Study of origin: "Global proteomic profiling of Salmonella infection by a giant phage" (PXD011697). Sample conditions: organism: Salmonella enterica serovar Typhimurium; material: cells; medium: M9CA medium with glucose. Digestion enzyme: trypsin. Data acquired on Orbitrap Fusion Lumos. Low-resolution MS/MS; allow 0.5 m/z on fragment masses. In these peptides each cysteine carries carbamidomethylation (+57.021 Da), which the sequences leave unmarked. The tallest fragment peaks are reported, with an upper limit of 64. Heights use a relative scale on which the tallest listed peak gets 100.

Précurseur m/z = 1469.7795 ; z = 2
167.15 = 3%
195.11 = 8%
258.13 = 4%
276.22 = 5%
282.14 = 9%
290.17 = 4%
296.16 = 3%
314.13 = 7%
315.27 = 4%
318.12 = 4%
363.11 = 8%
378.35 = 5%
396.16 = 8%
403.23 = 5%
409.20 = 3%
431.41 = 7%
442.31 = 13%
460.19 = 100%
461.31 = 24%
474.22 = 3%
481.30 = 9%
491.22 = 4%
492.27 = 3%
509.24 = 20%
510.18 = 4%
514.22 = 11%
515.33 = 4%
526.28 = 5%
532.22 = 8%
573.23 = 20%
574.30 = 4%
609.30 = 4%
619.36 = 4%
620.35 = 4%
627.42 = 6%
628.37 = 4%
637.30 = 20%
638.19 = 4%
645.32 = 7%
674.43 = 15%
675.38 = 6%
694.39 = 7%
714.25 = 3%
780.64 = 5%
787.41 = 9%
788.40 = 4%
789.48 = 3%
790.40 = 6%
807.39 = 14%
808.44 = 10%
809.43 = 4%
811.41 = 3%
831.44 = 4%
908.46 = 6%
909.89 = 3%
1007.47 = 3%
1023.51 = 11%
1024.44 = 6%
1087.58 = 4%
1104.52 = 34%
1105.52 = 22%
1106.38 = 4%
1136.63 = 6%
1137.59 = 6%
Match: GHSNIQGLTDLGLLSQSLPGYLTLPSEK
Conf.: 0.75
Runners-up: GHSNIQGLTDLGLLSTNLPGYLTLPSEK (0.20)
More than one sequence is compatible with the scan.
What each peak is, taking the likeliest candidate: 167.15 is a2 | 195.11 is b2 | 258.13 is y2-H2O | 276.22 is y2 | 282.14 is b3 | 363.11 is y3 | 396.16 is b4 | 442.31 is y4-H2O | 460.19 is y4 | 461.31 is y4 13C | 481.30 is a5 | 491.22 is b5-H2O | 509.24 is b5 | 510.18 is b5 13C | 573.23 is y5 | 574.30 is y5 13C | 609.30 is a6 | 619.36 is b6-H2O | 620.35 is b6-NH3 | 637.30 is b6 | 638.19 is b6 13C | 674.43 is y6 | 675.38 is y6 13C | 694.39 is b7 | 787.41 is y7 | 788.40 is y7 13C | 790.40 is b8-NH3 | 807.39 is b8 | 908.46 is b9 | 1007.47 is y9 | 1023.51 is b10 | 1024.44 is b10 13C | 1087.58 is y10-NH3 | 1104.52 is y10 | 1105.52 is y10 13C | 1136.63 is b11